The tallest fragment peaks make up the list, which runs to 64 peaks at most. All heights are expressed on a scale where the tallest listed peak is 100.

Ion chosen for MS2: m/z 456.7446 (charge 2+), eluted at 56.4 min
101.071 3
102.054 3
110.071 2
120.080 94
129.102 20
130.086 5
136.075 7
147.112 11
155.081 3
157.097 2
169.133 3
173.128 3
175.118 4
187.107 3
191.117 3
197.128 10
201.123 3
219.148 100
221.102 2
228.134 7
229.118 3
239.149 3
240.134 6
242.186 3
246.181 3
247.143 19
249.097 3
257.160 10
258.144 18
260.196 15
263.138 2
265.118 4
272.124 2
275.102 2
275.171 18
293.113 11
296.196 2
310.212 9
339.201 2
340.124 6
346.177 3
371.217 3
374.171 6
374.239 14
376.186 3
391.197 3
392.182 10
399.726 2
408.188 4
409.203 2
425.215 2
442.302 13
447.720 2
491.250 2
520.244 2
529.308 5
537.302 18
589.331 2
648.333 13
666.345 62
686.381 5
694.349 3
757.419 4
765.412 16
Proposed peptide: FVEYVQK, probability 0.99
Modifications: none | Elemental formula: C44H65N9O12 | Monoisotopic mass: 911.4753 Da | Explained intensity: 78% | Measured neutral mass: 911.475 Da
Peaks accounted for: 101.071 is imm. Q, 102.054 is imm. E, 120.080 is imm. F, 129.102 is y1-H2O, 130.086 is y1-NH3, 136.075 is imm. Y, 147.112 is y1, 201.123 is VE-CO internal, 219.148 is a2, 228.134 is VQ internal, 229.118 is VE internal, 247.143 is b2, 257.160 is y2-H2O, 258.144 is y2-NH3, 263.138 is YV internal, 265.118 is EY-CO internal, 275.102 is EY-H2O internal, 275.171 is y2, 293.113 is EY internal, 374.171 is VEY-H2O internal, 374.239 is y3, 376.186 is b3, 391.197 is YVQ internal, 392.182 is VEY internal, 491.250 is VEYV internal, 537.302 is y4, 648.333 is y5-H2O, 666.345 is y5, 765.412 is y6

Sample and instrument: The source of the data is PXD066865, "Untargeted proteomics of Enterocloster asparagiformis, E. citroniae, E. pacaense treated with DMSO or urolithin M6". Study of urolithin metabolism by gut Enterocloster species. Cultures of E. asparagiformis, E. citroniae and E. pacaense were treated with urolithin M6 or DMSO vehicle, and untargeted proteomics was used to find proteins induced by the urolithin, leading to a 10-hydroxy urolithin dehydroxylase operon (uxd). Sample conditions: material: cell lysate; treatment: vehicle (DMSO); time: 4 h. For digestion, trypsin was used. Analysis was carried out on Orbitrap Fusion.